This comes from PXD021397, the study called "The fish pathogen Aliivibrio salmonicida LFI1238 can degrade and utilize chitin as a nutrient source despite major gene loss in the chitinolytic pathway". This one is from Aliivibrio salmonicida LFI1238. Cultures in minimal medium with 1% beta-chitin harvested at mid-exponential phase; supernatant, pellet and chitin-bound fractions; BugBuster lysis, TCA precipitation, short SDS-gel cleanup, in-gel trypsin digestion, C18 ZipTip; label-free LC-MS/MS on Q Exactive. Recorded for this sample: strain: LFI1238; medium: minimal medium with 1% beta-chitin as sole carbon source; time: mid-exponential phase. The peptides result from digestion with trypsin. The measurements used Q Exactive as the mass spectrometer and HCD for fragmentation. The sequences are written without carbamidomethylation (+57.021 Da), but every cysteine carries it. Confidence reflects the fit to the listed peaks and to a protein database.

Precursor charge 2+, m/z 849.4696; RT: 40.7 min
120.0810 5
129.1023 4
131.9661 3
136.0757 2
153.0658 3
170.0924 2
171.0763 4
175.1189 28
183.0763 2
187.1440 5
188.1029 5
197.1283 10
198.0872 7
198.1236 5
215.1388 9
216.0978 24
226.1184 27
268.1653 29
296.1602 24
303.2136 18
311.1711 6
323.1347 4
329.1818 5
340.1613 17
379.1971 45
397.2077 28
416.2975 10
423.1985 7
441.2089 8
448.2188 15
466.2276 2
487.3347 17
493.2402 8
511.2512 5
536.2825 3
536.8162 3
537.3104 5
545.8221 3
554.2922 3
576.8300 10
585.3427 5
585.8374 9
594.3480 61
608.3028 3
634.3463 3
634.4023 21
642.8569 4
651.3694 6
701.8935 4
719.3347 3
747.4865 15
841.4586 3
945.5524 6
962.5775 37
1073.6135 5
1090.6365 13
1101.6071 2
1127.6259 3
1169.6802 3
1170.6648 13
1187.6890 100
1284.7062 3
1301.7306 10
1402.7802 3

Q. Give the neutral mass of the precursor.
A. By the relation M = (m/z − 1.00728) × 2, M is 1696.925 Da.

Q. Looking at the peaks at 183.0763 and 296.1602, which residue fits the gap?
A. Observed 113.0839, residue mass 113.0841, matched to leucine or isoleucine (L/I).

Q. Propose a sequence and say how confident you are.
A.
1) [-17.0265]-QAITNPQNTLFAIKR (confidence 0.99)

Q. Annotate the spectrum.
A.
y1: 175.1189
y2: 303.2136
y3: 416.2975
y4: 487.3347
y5: 634.4023
y6: 747.4865
y8: 962.5775
y9: 1090.6365
y9++: 545.8221
y10: 1187.6890
y10++: 594.3480
y11: 1301.7306
y11++: 651.3694
y12: 1402.7802
y12++: 701.8935
b2: 183.0763
b3: 296.1602
b4: 397.2077
b5: 511.2512
b6: 608.3028
y8-NH3: 945.5524
y9-NH3: 1073.6135
y9-H2O++: 536.8162
y9-NH3++: 537.3104
y10-H2O: 1169.6802
y10-NH3: 1170.6648
y10-H2O++: 585.3427
y10-NH3++: 585.8374
y11-NH3: 1284.7062
y11-NH3++: 642.8569
b4-H2O: 379.1971
b5-H2O: 493.2402
b7-NH3: 719.3347
a3: 268.1653
IT-CO internal: 187.1440
TN-CO internal: 188.1029
IT-H2O internal: 197.1283
TN-H2O internal: 198.0872
PQ-CO internal: 198.1236
IT internal: 215.1388
TN internal: 216.0978
PQ internal: 226.1184
ITN-H2O internal: 311.1711
ITN internal: 329.1818
NPQ internal: 340.1613
TNPQ internal: 441.2089
PQNTL internal: 554.2922
F immonium: 120.0810